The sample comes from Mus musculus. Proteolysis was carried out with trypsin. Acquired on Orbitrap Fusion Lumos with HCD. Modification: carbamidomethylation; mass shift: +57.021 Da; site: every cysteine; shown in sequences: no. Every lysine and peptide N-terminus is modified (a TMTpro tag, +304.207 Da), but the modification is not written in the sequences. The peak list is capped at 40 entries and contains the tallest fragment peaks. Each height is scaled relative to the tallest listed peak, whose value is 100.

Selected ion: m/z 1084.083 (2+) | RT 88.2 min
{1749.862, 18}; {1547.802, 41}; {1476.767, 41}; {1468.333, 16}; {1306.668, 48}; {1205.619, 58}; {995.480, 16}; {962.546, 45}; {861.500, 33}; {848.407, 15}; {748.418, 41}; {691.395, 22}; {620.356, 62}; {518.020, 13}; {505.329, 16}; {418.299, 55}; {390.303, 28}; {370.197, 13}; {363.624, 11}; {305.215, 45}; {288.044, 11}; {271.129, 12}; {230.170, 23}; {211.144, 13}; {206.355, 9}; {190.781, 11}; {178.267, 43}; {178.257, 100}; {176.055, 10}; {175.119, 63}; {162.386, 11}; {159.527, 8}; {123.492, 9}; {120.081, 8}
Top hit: LSDAGITPLFLTSQEDR
Confidence: 0.99
Modified residues: only the fixed ones | Elemental formula: C89[13C]7H156N22[15N]2O32 | Intensity explained: 69% | Backbone bonds with an ion: 10 of 16 | Taxon: Mus musculus | Measured neutral mass: 2166.151 Da | Residues whose order the peaks leave open: P8-L9, L11-D16
Fragment assignments: 175.119 (y1+) | 620.356 (b3+) | 1205.619 (y10+) | 418.299 (b1+) | 1306.668 (y11+) | 962.546 (b7+) | 305.215 (cleaved tag) | 1547.802 (y14+) | 748.418 (b5+) | 1476.767 (y13+) | 861.500 (b6+) | 390.303 (a1+) | 691.395 (b4+) | 1749.862 (y16+) | 505.329 (b2+) | 995.480 (y8+) | 848.407 (y7+) | 211.144 (internal PL) | 120.081 (immonium F)